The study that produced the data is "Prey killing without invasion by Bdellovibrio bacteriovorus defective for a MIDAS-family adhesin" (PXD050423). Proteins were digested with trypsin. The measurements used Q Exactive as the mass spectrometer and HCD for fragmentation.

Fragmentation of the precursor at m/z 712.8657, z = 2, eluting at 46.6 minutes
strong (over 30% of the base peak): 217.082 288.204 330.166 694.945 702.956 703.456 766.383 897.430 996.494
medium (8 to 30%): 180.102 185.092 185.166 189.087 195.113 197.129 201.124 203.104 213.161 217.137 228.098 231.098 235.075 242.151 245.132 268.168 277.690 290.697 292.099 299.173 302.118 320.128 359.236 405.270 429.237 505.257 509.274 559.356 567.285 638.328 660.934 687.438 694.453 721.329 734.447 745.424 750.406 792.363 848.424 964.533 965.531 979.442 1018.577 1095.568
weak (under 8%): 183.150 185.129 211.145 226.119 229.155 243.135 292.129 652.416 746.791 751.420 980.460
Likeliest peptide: SELVVMQASGFTR (near certain, 99%)
Calculated monoisotopic mass: 1423.7129 Da; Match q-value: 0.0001; Residues whose order the peaks leave open: S1-E2, S9-R13
Ion assignments: 217.082 = b2, 897.430 = y8, 996.494 = y9, 330.166 = b3, 766.383 = y7, 189.087 = a2, 1095.568 = y10, 638.328 = y6, 567.285 = y5, 429.237 = b4, 292.129 = internal SGF